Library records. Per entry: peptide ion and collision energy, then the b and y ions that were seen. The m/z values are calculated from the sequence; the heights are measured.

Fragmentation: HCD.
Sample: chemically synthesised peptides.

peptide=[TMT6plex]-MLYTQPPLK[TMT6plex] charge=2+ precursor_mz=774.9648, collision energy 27
> [342.236, 1] "y4²⁺"
> [361.211, 17] "b1"
> [376.276, 13] "y1"
> [474.295, 20] "b2"
> [586.413, 10] "y3"
> [637.358, 19] "b3"
> [683.465, 100] "y4"
> [738.406, 15] "b4"
> [811.524, 8] "y5"
> [866.464, 57] "b5"
> [912.572, 15] "y6"
> [963.517, 2] "b6"
> [1075.635, 10] "y7"
> [1173.654, 3] "b8"
> [1188.719, 6] "y8"

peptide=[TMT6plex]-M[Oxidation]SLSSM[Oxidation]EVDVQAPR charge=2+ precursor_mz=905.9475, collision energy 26
> [175.119, 6] "y1"
> [272.172, 11] "y2"
> [343.209, 8] "y3"
> [377.206, 14] "b1"
> [464.238, 6] "b2"
> [471.267, 6] "y4"
> [570.336, 100] "y5"
> [577.322, 11] "b3"
> [664.354, 6] "b4"
> [685.363, 8] "y6"
> [751.386, 3] "b5"
> [784.431, 11] "y7"
> [898.421, 25] "b6"
> [913.474, 6] "y8"
> [1027.464, 6] "b7"
> [1060.509, 3] "y9"
> [1126.532, 6] "b8"
> [1147.541, 6] "y10"
> [1234.573, 11] "y11"
> [1241.559, 31] "b9"
> [1340.628, 6] "b10"
> [1347.657, 6] "y12"
> [1434.689, 11] "y13"
> [1468.686, 3] "b11"
> [1539.723, 6] "b12"

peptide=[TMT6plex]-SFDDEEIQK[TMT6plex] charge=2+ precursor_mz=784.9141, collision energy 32
> [317.202, 35] "b1"
> [376.276, 68] "y1"
> [464.271, 18] "b2"
> [504.334, 60] "y2"
> [579.298, 90] "b3"
> [617.418, 45] "y3"
> [694.325, 100] "b4"
> [746.461, 25] "y4"
> [823.367, 32] "b5"
> [875.504, 68] "y5"
> [952.410, 86] "b6"
> [990.531, 65] "y6"
> [1065.494, 48] "b7"
> [1105.557, 23] "y7"
> [1193.552, 35] "b8"
> [1252.626, 23] "y8"

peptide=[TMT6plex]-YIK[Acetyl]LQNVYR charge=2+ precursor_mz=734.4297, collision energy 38
> [175.119, 100] "y1"
> [338.182, 18] "y2"
> [340.180, 3] "y5²⁺"
> [393.234, 92] "b1"
> [437.251, 8] "y3"
> [506.318, 33] "b2"
> [551.294, 7] "y4"
> [676.423, 44] "b3"
> [679.352, 4] "y5"
> [789.507, 19] "b4"
> [792.436, 5] "y6"
> [917.566, 8] "b5"
> [962.542, 6] "y7"
> [1031.609, 5] "b6"
> [1075.626, 5] "y8"
> [1130.677, 2] "b7"

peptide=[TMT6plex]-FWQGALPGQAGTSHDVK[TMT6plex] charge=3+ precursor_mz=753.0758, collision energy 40
> [364.219, 23] "y4²⁺"
> [376.276, 64] "y1"
> [377.239, 46] "b1"
> [407.735, 4] "y5²⁺"
> [475.344, 84] "y2"
> [486.769, 7] "y7²⁺"
> [522.288, 8] "y8²⁺"
> [590.371, 71] "y3"
> [614.828, 4] "y10²⁺"
> [663.354, 23] "y11²⁺"
> [691.377, 30] "b3"
> [719.896, 4] "y12²⁺"
> [727.430, 23] "y4"
> [748.398, 75] "b4"
> [814.462, 19] "y5"
> [819.435, 100] "b5"
> [915.510, 8] "y6"
> [932.519, 50] "b6"
> [1043.568, 7] "y8"
> [1214.652, 3] "b9"
> [1228.648, 3] "y10"
> [1325.701, 5] "y11"

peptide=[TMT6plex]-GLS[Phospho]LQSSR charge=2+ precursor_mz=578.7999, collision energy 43
> [175.119, 100] "y1"
> [262.151, 22] "y2"
> [287.192, 50] "b1"
> [349.183, 22] "y3"
> [400.276, 29] "b2"
> [477.242, 10] "y4"
> [590.326, 8] "y5"

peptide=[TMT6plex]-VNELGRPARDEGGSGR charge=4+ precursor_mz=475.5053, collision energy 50
> [160.090, 2] "y3²⁺"
> [175.119, 59] "y1"
> [232.140, 17] "y2"
> [302.146, 10] "y9³⁺"
> [319.172, 12] "y3"
> [329.239, 75] "b1"
> [376.194, 17] "y4"
> [417.197, 4] "y8²⁺"
> [433.215, 52] "y5"
> [443.282, 100] "b2"
> [449.769, 5] "b6²⁺"
> [452.715, 4] "y9²⁺"
> [501.242, 15] "y10²⁺"
> [533.814, 3] "b8²⁺"
> [562.258, 41] "y6"
> [572.324, 52] "b3"
> [579.292, 2] "y11²⁺"
> [677.285, 20] "y7"
> [685.408, 5] "b4"

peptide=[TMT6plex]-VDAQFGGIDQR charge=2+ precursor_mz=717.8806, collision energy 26
> [175.119, 5] "y1"
> [303.178, 100] "y2"
> [329.239, 8] "b1"
> [418.204, 1] "y3"
> [444.266, 21] "b2"
> [515.303, 4] "b3"
> [643.361, 8] "b4"
> [645.331, 2] "y6"
> [790.430, 6] "b5"
> [792.400, 3] "y7"
> [847.451, 3] "b6"
> [904.473, 5] "b7"
> [920.458, 2] "y8"
> [991.496, 13] "y9"
> [1017.557, 5] "b8"
> [1106.522, 7] "y10"
> [1132.584, 56] "b9"
> [1260.642, 3] "b10"

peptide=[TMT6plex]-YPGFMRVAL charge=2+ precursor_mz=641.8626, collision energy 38
> [132.102, 6] "y1"
> [203.139, 9] "y2"
> [393.234, 87] "b1"
> [445.749, 4] "y8²⁺"
> [458.309, 3] "y4"
> [490.286, 2] "b2"
> [491.263, 36] "b6²⁺"
> [540.797, 6] "b7²⁺"
> [547.308, 13] "b3"
> [576.315, 9] "b8²⁺"
> [694.376, 36] "b4"
> [736.417, 2] "y6"
> [793.439, 8] "y7"
> [825.417, 8] "b5"
> [890.492, 100] "y8"

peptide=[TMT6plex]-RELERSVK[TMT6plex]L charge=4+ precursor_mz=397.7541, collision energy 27
> [132.102, 44] "y1"
> [193.639, 39] "b1²⁺"
> [258.161, 33] "b2²⁺"
> [305.185, 50] "b5³⁺"
> [314.703, 6] "b3²⁺"
> [334.196, 22] "b6³⁺"
> [367.219, 8] "b7³⁺"
> [379.224, 19] "b4²⁺"
> [416.284, 22] "y5²⁺"
> [457.274, 6] "b5²⁺"
> [480.806, 42] "y6²⁺"
> [489.360, 100] "y2"
> [537.348, 61] "y7²⁺"
> [550.325, 6] "b7²⁺"
> [588.428, 11] "y3"
> [601.869, 25] "y8²⁺"
> [675.460, 11] "y4"

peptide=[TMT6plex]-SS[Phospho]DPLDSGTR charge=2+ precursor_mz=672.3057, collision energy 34
> [175.119, 20] "y1"
> [276.167, 2] "y2"
> [317.202, 10] "b1"
> [333.188, 4] "y3"
> [420.220, 100] "y4"
> [484.201, 4] "b2"
> [535.247, 4] "y5"
> [599.228, 33] "b3"
> [745.384, 82] "y7"
> [809.364, 3] "b5"
> [860.411, 5] "y8"
> [924.391, 10] "b6"

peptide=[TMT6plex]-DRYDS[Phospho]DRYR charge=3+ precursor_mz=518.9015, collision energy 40
> [175.119, 26] "y1"
> [247.645, 17] "y3²⁺"
> [251.153, 18] "b2²⁺"
> [305.159, 4] "y4²⁺"
> [332.684, 4] "b3²⁺"
> [338.182, 17] "y2"
> [345.197, 17] "b1"
> [390.198, 100] "b4²⁺"
> [494.283, 9] "y3"
> [779.389, 8] "b4"
> [946.387, 3] "b5"

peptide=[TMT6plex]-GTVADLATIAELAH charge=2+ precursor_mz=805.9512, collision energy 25
> [156.077, 100] "y1"
> [227.114, 46] "y2"
> [287.192, 1] "b1"
> [340.198, 17] "y3"
> [388.239, 2] "b2"
> [469.241, 8] "y4"
> [487.308, 4] "b3"
> [540.278, 10] "y5"
> [558.345, 3] "b4"
> [653.362, 2] "y6"
> [673.372, 12] "b5"
> [754.409, 2] "y7"
> [786.456, 5] "b6"
> [825.446, 1] "y8"
> [857.493, 8] "b7"
> [938.531, 3] "y9"
> [958.541, 7] "b8"
> [1071.625, 7] "b9"
> [1142.662, 6] "b10"
> [1271.704, 11] "b11"
> [1384.788, 9] "b12"
> [1455.826, 16] "b13"

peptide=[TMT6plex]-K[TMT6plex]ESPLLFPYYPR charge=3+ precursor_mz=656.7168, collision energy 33
> [175.119, 8] "y1"
> [272.172, 11] "y2"
> [294.218, 7] "b1²⁺"
> [348.179, 16] "y5²⁺"
> [358.739, 40] "b2²⁺"
> [402.255, 47] "b3²⁺"
> [421.713, 3] "y6²⁺"
> [435.235, 6] "y3"
> [450.781, 6] "b4²⁺"
> [507.323, 81] "b5²⁺"
> [563.865, 100] "b6²⁺"
> [598.298, 11] "y4"
> [637.400, 83] "b7²⁺"
> [685.926, 6] "b8²⁺"
> [695.351, 81] "y5"
> [716.471, 4] "b2"
> [767.458, 17] "b9²⁺"
> [803.503, 5] "b3"
> [842.420, 33] "y6"
> [848.989, 3] "b10²⁺"
> [897.516, 3] "b11²⁺"
> [955.504, 19] "y7"
> [1013.640, 6] "b5"
> [1068.588, 5] "y8"
> [1126.724, 8] "b6"
> [1165.641, 18] "y9"
> [1252.672, 8] "y10"
> [1273.792, 6] "b7"